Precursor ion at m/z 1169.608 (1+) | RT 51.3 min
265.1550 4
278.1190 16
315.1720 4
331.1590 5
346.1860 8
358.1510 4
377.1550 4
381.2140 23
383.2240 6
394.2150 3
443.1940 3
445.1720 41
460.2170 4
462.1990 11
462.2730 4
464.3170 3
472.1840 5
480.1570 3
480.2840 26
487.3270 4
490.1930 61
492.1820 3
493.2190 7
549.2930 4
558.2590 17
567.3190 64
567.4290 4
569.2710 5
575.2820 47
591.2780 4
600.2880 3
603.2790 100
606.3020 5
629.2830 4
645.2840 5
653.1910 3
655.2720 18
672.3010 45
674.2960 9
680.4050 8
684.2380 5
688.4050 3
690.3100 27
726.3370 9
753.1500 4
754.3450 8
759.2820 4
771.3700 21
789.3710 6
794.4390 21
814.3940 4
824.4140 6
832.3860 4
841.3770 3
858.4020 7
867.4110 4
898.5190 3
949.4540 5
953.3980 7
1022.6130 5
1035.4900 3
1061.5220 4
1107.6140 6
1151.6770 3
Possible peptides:
#1 [Gln->pyro-Glu]-QTYNISVSFK: 99%
Modifications: cyclisation to pyroglutamate on the N-terminus
Chemical formula: C54H80N12O17
Theoretical neutral mass: 1168.5764 Da
Explained intensity: 64%
Bonds covered: 5 of 9
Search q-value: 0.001
Stretches of unproven order: Q1-Y3, S8-K10
What each peak is: 381.2140: y3; 480.2840: y4; 567.3190: y5; 680.4050: y6; 794.4390: y7; 490.1930: b4; 603.2790: b5; 690.3100: b6; 789.3710: b7; 462.2730: y4-H2O; 672.3010: b6-H2O; 771.3700: b7-H2O; 858.4020: b8-H2O; 462.1990: a4; 575.2820: a5; 278.1190: int(YN); 315.1720: int(NIS)

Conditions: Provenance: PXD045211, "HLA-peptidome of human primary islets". Species: Homo sapiens. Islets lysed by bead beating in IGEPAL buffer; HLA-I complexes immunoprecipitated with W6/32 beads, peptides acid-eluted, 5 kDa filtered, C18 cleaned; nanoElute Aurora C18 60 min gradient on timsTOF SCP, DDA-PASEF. No protease was used to prepare these peptides. Instrument used: timsTOF SCP.